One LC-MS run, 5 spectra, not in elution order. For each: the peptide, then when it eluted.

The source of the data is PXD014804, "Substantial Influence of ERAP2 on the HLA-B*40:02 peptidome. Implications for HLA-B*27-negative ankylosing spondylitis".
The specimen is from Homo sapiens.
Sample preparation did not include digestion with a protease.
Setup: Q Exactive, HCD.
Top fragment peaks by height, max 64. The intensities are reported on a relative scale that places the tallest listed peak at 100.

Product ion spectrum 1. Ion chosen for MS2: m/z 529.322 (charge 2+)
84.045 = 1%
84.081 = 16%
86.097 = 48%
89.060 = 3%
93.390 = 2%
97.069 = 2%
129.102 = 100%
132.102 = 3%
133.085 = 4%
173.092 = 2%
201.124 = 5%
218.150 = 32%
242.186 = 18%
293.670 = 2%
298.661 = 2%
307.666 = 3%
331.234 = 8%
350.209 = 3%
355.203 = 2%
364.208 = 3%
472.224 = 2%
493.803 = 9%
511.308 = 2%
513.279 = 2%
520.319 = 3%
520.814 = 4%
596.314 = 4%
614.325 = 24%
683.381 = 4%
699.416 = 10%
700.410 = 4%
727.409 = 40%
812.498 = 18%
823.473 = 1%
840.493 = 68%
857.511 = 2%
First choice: REINTILKA 0.98
Identified fragments:
84.045 = 1% <E-H2O immonium>
84.081 = 16% <K-NH3 immonium>
86.097 = 48% <L/I immonium>
89.060 = 3% <unknown>
93.390 = 2% <unknown>
97.069 = 2% <unknown>
129.102 = 100% <unknown>
132.102 = 3% <unknown>
133.085 = 4% <unknown>
173.092 = 2% <unknown>
201.124 = 5% <y2-NH3>
218.150 = 32% <y2>
242.186 = 18% <LK internal>
293.670 = 2% <unknown>
298.661 = 2% <b5-H2O²⁺>
307.666 = 3% <b5²⁺>
331.234 = 8% <y3>
350.209 = 3% <unknown>
355.203 = 2% <b6-H2O²⁺>
364.208 = 3% <b6²⁺>
472.224 = 2% <unknown>
493.803 = 9% <unknown>
511.308 = 2% <unknown>
513.279 = 2% <b4>
520.319 = 3% <parent-H2O²⁺>
520.814 = 4% <unknown>
596.314 = 4% <b5-H2O>
614.325 = 24% <b5>
683.381 = 4% <unknown>
699.416 = 10% <a6>
700.410 = 4% <unknown>
727.409 = 40% <b6>
812.498 = 18% <a7>
823.473 = 1% <b7-NH3>
840.493 = 68% <b7>
857.511 = 2% <unknown>
Recorded at 46.6 min

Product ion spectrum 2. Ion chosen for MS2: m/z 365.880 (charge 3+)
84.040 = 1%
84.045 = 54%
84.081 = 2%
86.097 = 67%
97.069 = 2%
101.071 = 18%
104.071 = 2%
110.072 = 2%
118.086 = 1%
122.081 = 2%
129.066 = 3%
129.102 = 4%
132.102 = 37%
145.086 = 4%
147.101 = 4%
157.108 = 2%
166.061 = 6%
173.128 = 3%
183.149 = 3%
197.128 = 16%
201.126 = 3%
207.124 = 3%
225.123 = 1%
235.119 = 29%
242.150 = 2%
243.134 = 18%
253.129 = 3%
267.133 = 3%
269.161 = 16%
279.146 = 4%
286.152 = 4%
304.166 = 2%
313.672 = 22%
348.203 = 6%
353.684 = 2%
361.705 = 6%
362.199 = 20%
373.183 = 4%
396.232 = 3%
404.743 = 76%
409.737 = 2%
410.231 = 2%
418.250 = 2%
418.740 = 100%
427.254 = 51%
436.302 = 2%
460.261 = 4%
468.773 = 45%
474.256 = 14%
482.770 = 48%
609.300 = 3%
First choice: RESPRPLQL 0.99
Identified fragments:
84.040 = 1% <unknown>
84.045 = 54% <E-H2O immonium>
84.081 = 2% <unknown>
86.097 = 67% <L/I immonium>
97.069 = 2% <unknown>
101.071 = 18% <Q immonium>
104.071 = 2% <unknown>
110.072 = 2% <unknown>
118.086 = 1% <unknown>
122.081 = 2% <unknown>
129.066 = 3% <unknown>
129.102 = 4% <unknown>
132.102 = 37% <y1>
145.086 = 4% <unknown>
147.101 = 4% <unknown>
157.108 = 2% <unknown>
166.061 = 6% <unknown>
173.128 = 3% <unknown>
183.149 = 3% <unknown>
197.128 = 16% <unknown>
201.126 = 3% <unknown>
207.124 = 3% <unknown>
225.123 = 1% <unknown>
235.119 = 29% <unknown>
242.150 = 2% <y2-H2O>
243.134 = 18% <y2-NH3>
253.129 = 3% <unknown>
267.133 = 3% <unknown>
269.161 = 16% <unknown>
279.146 = 4% <unknown>
286.152 = 4% <b2>
304.166 = 2% <unknown>
313.672 = 22% <b5²⁺>
348.203 = 6% <unknown>
353.684 = 2% <b6-NH3²⁺>
361.705 = 6% <unknown>
362.199 = 20% <b6²⁺>
373.183 = 4% <b3>
396.232 = 3% <unknown>
404.743 = 76% <unknown>
409.737 = 2% <b7-H2O²⁺>
410.231 = 2% <b7-NH3²⁺>
418.250 = 2% <unknown>
418.740 = 100% <b7²⁺>
427.254 = 51% <unknown>
436.302 = 2% <unknown>
460.261 = 4% <unknown>
468.773 = 45% <unknown>
474.256 = 14% <b8-NH3²⁺>
482.770 = 48% <b8²⁺>
609.300 = 3% <unknown>
Recorded at 45.0 min

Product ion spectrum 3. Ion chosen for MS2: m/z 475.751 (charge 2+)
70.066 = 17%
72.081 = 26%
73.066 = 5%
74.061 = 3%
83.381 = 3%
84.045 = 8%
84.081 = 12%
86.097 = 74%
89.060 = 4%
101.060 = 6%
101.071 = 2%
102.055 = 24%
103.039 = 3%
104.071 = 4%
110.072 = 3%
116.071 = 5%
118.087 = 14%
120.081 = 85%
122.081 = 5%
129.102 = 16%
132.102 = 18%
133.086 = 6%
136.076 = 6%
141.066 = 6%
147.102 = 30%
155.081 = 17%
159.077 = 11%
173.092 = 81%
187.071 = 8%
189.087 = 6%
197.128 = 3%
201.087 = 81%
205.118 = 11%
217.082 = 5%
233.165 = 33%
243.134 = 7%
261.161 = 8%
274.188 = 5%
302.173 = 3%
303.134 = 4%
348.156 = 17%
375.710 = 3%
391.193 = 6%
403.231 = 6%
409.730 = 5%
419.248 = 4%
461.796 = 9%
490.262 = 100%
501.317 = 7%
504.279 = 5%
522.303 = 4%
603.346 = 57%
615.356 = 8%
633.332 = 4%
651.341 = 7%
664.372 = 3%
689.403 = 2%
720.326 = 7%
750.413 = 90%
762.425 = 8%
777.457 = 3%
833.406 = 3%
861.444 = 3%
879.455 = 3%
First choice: AEFISERV 0.99
Identified fragments:
70.066 = 17% <unknown>
72.081 = 26% <V immonium>
73.066 = 5% <unknown>
74.061 = 3% <unknown>
83.381 = 3% <unknown>
84.045 = 8% <E-H2O immonium>
84.081 = 12% <unknown>
86.097 = 74% <L/I immonium>
89.060 = 4% <unknown>
101.060 = 6% <unknown>
101.071 = 2% <unknown>
102.055 = 24% <E immonium>
103.039 = 3% <unknown>
104.071 = 4% <unknown>
110.072 = 3% <unknown>
116.071 = 5% <unknown>
118.087 = 14% <y1>
120.081 = 85% <F immonium>
122.081 = 5% <unknown>
129.102 = 16% <unknown>
132.102 = 18% <unknown>
133.086 = 6% <unknown>
136.076 = 6% <unknown>
141.066 = 6% <unknown>
147.102 = 30% <unknown>
155.081 = 17% <unknown>
159.077 = 11% <unknown>
173.092 = 81% <a2>
187.071 = 8% <unknown>
189.087 = 6% <SE-CO internal>
197.128 = 3% <unknown>
201.087 = 81% <b2>
205.118 = 11% <unknown>
217.082 = 5% <SE internal>
233.165 = 33% <FI-CO internal>
243.134 = 7% <unknown>
261.161 = 8% <FI internal>
274.188 = 5% <y2>
302.173 = 3% <y5²⁺>
303.134 = 4% <unknown>
348.156 = 17% <b3>
375.710 = 3% <y6²⁺>
391.193 = 6% <unknown>
403.231 = 6% <y3>
409.730 = 5% <unknown>
419.248 = 4% <unknown>
461.796 = 9% <unknown>
490.262 = 100% <y4>
501.317 = 7% <unknown>
504.279 = 5% <unknown>
522.303 = 4% <unknown>
603.346 = 57% <y5>
615.356 = 8% <unknown>
633.332 = 4% <unknown>
651.341 = 7% <unknown>
664.372 = 3% <unknown>
689.403 = 2% <unknown>
720.326 = 7% <unknown>
750.413 = 90% <y6>
762.425 = 8% <unknown>
777.457 = 3% <unknown>
833.406 = 3% <b7>
861.444 = 3% <y7-H2O>
879.455 = 3% <y7>
Recorded at 54.9 min

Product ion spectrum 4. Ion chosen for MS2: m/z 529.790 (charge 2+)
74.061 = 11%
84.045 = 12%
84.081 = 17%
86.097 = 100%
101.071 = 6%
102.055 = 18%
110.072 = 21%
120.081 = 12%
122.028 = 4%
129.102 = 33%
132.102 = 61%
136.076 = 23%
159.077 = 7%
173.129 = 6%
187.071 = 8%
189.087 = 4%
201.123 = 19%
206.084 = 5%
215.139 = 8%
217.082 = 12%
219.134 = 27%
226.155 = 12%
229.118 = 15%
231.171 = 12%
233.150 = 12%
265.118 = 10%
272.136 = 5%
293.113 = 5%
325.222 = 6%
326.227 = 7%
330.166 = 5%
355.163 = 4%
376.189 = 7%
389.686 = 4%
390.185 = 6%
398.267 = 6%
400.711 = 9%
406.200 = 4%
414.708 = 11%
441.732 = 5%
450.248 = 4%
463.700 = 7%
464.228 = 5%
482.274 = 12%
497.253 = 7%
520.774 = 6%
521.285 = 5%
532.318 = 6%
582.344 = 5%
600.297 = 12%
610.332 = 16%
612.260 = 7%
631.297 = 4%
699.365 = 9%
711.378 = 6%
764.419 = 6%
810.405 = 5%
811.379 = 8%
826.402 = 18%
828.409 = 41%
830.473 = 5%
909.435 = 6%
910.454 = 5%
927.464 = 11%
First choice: VEKIDNEVL 0.98
Identified fragments:
74.061 = 11% <unknown>
84.045 = 12% <E-H2O immonium>
84.081 = 17% <K-NH3 immonium>
86.097 = 100% <L/I immonium>
101.071 = 6% <unknown>
102.055 = 18% <E immonium>
110.072 = 21% <unknown>
120.081 = 12% <unknown>
122.028 = 4% <unknown>
129.102 = 33% <unknown>
132.102 = 61% <y1>
136.076 = 23% <unknown>
159.077 = 7% <unknown>
173.129 = 6% <unknown>
187.071 = 8% <unknown>
189.087 = 4% <unknown>
201.123 = 19% <a2>
206.084 = 5% <unknown>
215.139 = 8% <unknown>
217.082 = 12% <unknown>
219.134 = 27% <unknown>
226.155 = 12% <unknown>
229.118 = 15% <b2>
231.171 = 12% <y2>
233.150 = 12% <unknown>
265.118 = 10% <unknown>
272.136 = 5% <unknown>
293.113 = 5% <unknown>
325.222 = 6% <unknown>
326.227 = 7% <unknown>
330.166 = 5% <unknown>
355.163 = 4% <unknown>
376.189 = 7% <unknown>
389.686 = 4% <unknown>
390.185 = 6% <unknown>
398.267 = 6% <unknown>
400.711 = 9% <unknown>
406.200 = 4% <b7-NH3²⁺>
414.708 = 11% <b7²⁺>
441.732 = 5% <unknown>
450.248 = 4% <unknown>
463.700 = 7% <unknown>
464.228 = 5% <unknown>
482.274 = 12% <unknown>
497.253 = 7% <unknown>
520.774 = 6% <unknown>
521.285 = 5% <unknown>
532.318 = 6% <unknown>
582.344 = 5% <unknown>
600.297 = 12% <unknown>
610.332 = 16% <unknown>
612.260 = 7% <unknown>
631.297 = 4% <unknown>
699.365 = 9% <b6>
711.378 = 6% <unknown>
764.419 = 6% <unknown>
810.405 = 5% <b7-H2O>
811.379 = 8% <b7-NH3>
826.402 = 18% <unknown>
828.409 = 41% <b7>
830.473 = 5% <unknown>
909.435 = 6% <unknown>
910.454 = 5% <b8-NH3>
927.464 = 11% <unknown>
Recorded at 53.7 min

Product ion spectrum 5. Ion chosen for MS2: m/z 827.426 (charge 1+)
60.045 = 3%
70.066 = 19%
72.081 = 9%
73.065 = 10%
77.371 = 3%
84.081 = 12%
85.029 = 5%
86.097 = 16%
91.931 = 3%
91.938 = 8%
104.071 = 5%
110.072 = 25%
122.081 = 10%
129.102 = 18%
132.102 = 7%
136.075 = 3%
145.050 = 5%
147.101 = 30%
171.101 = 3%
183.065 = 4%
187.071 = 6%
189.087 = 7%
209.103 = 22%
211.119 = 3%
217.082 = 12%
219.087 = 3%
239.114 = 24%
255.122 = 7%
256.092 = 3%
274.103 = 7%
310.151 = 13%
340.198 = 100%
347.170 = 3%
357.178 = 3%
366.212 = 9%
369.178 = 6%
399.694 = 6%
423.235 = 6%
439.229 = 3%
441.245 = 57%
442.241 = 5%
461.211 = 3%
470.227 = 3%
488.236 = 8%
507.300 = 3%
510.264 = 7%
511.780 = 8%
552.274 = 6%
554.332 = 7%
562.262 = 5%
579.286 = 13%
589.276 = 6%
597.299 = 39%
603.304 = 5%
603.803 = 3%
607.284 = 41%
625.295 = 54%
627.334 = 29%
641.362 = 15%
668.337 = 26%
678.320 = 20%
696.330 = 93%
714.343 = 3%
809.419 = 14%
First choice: GESITHAL 0.99
Identified fragments:
60.045 = 3% <S immonium>
70.066 = 19% <unknown>
72.081 = 9% <unknown>
73.065 = 10% <unknown>
77.371 = 3% <unknown>
84.081 = 12% <unknown>
85.029 = 5% <unknown>
86.097 = 16% <L/I immonium>
91.931 = 3% <unknown>
91.938 = 8% <unknown>
104.071 = 5% <unknown>
110.072 = 25% <H immonium>
122.081 = 10% <unknown>
129.102 = 18% <unknown>
132.102 = 7% <y1>
136.075 = 3% <unknown>
145.050 = 5% <unknown>
147.101 = 30% <unknown>
171.101 = 3% <unknown>
183.065 = 4% <unknown>
187.071 = 6% <b2>
189.087 = 7% <ES-CO internal>
209.103 = 22% <HA internal>
211.119 = 3% <TH-CO internal>
217.082 = 12% <ES internal>
219.087 = 3% <unknown>
239.114 = 24% <TH internal>
255.122 = 7% <unknown>
256.092 = 3% <unknown>
274.103 = 7% <b3>
310.151 = 13% <THA internal>
340.198 = 100% <y3>
347.170 = 3% <unknown>
357.178 = 3% <unknown>
366.212 = 9% <unknown>
369.178 = 6% <b4-H2O>
399.694 = 6% <unknown>
423.235 = 6% <y4-H2O>
439.229 = 3% <SITH internal>
441.245 = 57% <y4>
442.241 = 5% <unknown>
461.211 = 3% <unknown>
470.227 = 3% <b5-H2O>
488.236 = 8% <b5>
507.300 = 3% <unknown>
510.264 = 7% <unknown>
511.780 = 8% <unknown>
552.274 = 6% <unknown>
554.332 = 7% <y5>
562.262 = 5% <unknown>
579.286 = 13% <unknown>
589.276 = 6% <unknown>
597.299 = 39% <a6>
603.304 = 5% <unknown>
603.803 = 3% <unknown>
607.284 = 41% <b6-H2O>
625.295 = 54% <b6>
627.334 = 29% <unknown>
641.362 = 15% <y6>
668.337 = 26% <a7>
678.320 = 20% <b7-H2O>
696.330 = 93% <b7>
714.343 = 3% <unknown>
809.419 = 14% <parent-H2O>
Recorded at 44.5 min